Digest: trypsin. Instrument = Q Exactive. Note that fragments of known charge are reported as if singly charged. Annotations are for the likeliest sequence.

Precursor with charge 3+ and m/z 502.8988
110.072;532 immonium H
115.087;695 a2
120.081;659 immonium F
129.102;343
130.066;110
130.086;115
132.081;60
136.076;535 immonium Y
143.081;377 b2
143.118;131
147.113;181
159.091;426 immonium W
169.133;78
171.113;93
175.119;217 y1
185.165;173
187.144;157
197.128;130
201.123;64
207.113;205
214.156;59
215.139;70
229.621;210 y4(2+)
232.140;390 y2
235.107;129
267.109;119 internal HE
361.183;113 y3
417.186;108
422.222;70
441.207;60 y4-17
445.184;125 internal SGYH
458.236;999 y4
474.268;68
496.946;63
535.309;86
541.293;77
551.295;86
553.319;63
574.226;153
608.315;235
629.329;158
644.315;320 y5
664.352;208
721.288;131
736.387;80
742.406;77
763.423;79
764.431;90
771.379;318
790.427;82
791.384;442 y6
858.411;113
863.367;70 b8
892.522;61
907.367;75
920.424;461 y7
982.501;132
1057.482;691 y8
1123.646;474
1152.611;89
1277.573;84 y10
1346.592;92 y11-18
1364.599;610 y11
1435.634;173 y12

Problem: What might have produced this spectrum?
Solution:
- AASGYHEFWPEGR (prob. 99%)